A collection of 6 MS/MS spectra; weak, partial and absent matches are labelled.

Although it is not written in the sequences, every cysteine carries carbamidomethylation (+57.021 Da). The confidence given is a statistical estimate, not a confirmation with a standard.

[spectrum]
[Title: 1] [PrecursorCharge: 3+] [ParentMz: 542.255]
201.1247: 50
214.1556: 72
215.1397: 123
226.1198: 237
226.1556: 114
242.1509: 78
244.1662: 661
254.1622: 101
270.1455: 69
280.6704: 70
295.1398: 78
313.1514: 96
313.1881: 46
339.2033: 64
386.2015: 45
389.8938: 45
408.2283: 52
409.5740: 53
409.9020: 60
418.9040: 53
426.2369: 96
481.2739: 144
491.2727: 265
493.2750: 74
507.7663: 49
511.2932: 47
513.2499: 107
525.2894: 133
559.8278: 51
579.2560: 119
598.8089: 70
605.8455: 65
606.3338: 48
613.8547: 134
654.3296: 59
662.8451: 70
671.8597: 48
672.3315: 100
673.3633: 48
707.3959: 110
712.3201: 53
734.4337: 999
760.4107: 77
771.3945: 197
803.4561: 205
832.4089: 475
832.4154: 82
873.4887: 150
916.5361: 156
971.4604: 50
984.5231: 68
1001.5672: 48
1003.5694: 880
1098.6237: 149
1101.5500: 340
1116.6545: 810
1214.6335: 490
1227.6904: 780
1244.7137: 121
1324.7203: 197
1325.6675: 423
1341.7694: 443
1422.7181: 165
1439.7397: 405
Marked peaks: y2-H2O = 226.1556, y2 = 244.1662, b3-H2O = 295.1398, b3 = 313.1514, y3-H3PO4 = 313.1881, int PQL = 339.2033, b4-H2O = 408.2283, b4 = 426.2369, y5-H3PO4 = 481.2739, y9-H3PO4++ = 507.7663, y5 = 579.2560, y12-NH3++ = 712.3201, y7-H3PO4 = 734.4337, y7 = 832.4089, y10-H3PO4 = 1101.5500, y11-H3PO4 = 1214.6335, y13-H3PO4 = 1439.7397
Best candidate: SPQLSLS[+79.9663]PRPAS[+79.9663]PK
How sure: 98%
Chemical formula: C64H111N19O26P2

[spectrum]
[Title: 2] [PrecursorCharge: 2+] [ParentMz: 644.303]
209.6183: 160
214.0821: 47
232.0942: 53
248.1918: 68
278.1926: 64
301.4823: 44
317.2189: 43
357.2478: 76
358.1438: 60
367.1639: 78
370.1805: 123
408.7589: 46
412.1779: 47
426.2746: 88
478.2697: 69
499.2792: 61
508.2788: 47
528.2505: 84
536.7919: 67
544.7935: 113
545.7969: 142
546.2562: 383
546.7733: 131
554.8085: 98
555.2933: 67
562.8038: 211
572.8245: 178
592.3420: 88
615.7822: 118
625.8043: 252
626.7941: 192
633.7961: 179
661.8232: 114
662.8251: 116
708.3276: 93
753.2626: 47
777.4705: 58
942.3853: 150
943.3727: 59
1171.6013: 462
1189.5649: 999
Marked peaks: b3-H2O = 214.0821, b3 = 232.0942, y3 = 357.2478, y4-H3PO4 = 426.2746, y10-H3PO4++ = 508.2788, y6 = 708.3276
Best candidate: SSGYGKPSS[+79.9663]PLK
How sure: 70%
Close rivals: SSGYGKPS[+79.9663]SPLK, 20%
Too few site-determining ions to place the modification firmly.

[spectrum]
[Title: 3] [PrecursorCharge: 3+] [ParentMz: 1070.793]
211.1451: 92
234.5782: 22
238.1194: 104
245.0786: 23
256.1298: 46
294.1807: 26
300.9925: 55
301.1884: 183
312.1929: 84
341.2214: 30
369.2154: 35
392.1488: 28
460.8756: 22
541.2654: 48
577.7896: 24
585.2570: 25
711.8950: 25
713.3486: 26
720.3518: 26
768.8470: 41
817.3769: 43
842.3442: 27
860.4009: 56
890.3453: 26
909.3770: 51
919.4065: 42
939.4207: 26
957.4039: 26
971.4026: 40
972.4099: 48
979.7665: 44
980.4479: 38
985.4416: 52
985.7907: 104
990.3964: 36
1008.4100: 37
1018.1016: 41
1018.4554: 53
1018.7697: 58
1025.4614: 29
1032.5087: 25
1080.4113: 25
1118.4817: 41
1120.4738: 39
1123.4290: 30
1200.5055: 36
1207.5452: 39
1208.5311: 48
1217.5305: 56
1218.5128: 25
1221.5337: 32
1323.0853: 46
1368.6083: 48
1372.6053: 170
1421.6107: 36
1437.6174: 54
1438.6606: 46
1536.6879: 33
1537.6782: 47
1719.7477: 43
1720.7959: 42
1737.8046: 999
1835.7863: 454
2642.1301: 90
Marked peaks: int PI = 211.1451, b3-H2O = 238.1194, int ED = 245.0786, b3 = 256.1298, int PIT-H2O = 294.1807, y3 = 301.1884, int PIT = 312.1929, a4 = 341.2214, b4 = 369.2154, int DEF = 392.1488, int PITND = 541.2654, int PSDGLD = 585.2570, y13++ = 768.8470, y16-H2O++ = 909.3770, y8-H2O = 990.3964, y8 = 1008.4100, y9-H3PO4 = 1025.4614, y9 = 1123.4290, y22-H3PO4++ = 1207.5452, y25-H3PO4++ = 1372.6053, y25++ = 1421.6107, y13-H3PO4 = 1438.6606, y13 = 1536.6879, y13 13C = 1537.6782, y16-H3PO4 = 1737.8046, y16 = 1835.7863
Best candidate: ASPITNDGEDEFVPSDGLDKDEYTFS[+79.9663]PGK
How sure: 75%
Close rivals: ASPITNDGEDEFVPSDGLDKDEYT[+79.9663]FSPGK, 15%
Too few site-determining ions to place the modification firmly.

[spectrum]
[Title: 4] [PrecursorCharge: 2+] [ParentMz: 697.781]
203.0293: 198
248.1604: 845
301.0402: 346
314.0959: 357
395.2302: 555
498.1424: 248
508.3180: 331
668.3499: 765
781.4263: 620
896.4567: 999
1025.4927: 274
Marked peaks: y2 = 248.1604, y3 = 395.2302, y4 = 508.3180, y5 = 668.3499, y6 = 781.4263, y7 = 896.4567, y8 = 1025.4927
Best candidate: S[+79.9663]DSEDICLFTK
How sure: 65%
Close rivals: SDS[+79.9663]EDICLFTK, 35%
Too few site-determining ions to place the modification firmly.

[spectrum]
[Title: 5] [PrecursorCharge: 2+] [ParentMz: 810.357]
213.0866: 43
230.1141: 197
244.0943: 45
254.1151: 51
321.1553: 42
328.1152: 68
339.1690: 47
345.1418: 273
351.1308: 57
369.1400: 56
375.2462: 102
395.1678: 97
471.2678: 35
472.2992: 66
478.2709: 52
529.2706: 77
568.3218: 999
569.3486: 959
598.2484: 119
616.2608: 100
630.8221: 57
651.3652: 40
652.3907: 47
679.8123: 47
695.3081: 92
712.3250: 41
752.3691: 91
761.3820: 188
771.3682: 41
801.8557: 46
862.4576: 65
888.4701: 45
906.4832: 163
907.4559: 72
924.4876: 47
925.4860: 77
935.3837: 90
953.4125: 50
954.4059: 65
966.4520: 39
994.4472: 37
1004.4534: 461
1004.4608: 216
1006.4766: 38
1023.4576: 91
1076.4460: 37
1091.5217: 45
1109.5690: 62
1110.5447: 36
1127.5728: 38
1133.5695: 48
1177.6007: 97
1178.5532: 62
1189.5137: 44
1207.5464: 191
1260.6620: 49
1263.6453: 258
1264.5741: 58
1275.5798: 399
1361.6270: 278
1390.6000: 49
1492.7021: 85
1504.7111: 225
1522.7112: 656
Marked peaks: b2-NH3 = 213.0866, b2 = 230.1141, int QD = 244.0943, b3-NH3 = 328.1152, b3 = 345.1418, y4 = 471.2678, y5 = 568.3218, b6-H2O = 598.2484, b6 = 616.2608, y6-H3PO4 = 651.3652, b7-H2O = 695.3081, p-H3PO4++ = 761.3820, p-NH3++ = 801.8557, y9-H3PO4 = 906.4832, b10-H3PO4 = 954.4059, y9 = 1004.4534, y12-H3PO4 = 1177.6007, y12 = 1275.5798, y13 = 1390.6000
Best candidate: TQDPSSPGTT[+79.9663]PPQAR
How sure: 75%
Close rivals: TQDPSSPGT[+79.9663]TPPQAR, 10%
Too few site-determining ions to place the modification firmly.

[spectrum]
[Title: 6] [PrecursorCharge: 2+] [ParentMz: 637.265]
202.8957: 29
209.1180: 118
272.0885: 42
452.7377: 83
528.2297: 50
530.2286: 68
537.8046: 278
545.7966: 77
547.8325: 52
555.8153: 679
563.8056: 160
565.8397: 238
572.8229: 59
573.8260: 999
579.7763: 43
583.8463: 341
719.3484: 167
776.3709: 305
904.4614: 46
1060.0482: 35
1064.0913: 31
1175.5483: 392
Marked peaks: b3-H3PO4 = 272.0885, y8++ = 452.7377, y6 = 719.3484, y7 = 776.3709, y8 = 904.4614
Best candidate: S[+79.9663]SDKGPSWSSR
How sure: 60%
Close rivals: SS[+79.9663]DKGPSWSSR, 30%
Too few site-determining ions to place the modification firmly.

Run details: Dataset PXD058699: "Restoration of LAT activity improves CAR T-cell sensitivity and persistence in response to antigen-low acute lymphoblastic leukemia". organism=Homo sapiens. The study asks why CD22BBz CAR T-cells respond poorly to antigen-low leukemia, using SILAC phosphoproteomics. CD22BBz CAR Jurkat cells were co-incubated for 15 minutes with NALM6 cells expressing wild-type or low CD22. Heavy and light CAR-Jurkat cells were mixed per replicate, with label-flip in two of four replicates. Proteolysis was carried out with trypsin. The spectra were recorded on Q Exactive HF-X. Fragments with a clear isotope pattern were recalculated as singly charged ions.